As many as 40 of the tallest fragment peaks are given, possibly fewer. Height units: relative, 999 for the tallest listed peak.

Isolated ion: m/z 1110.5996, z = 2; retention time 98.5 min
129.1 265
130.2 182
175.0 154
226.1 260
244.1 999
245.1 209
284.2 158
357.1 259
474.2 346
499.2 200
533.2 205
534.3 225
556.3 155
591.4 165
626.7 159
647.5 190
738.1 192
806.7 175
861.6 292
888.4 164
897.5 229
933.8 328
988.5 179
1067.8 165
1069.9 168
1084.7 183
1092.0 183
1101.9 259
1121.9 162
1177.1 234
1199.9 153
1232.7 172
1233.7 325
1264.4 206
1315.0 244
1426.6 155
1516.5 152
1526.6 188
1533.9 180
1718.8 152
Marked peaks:
244.1 y2
357.1 y3
499.2 y5
1232.7 y11
1718.8 y16
933.8 y17++
284.2 b3
988.5 b10
861.6 b16++
226.1 y2-H2O
474.2 a5
Call: LLGAFGEATKYLDNLDAALPK
ID confidence: 0.90
Chemical formula: C102H162N24O31
Monoisotopic mass: 2219.1838 Da
Error: +0.4 ppm
Bond coverage: 7 of 20
Measured neutral mass: 2219.185 Da
Order taken from the database: L1-G3, G6-K10, Y11-D16, P20-K21

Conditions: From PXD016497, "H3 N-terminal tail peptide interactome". The sample derives from Xenopus laevis. Digestion protease: trypsin. Recorded with HCD fragmentation (instrument: Orbitrap Fusion). The fragment scans are low resolution (about ±0.5 m/z).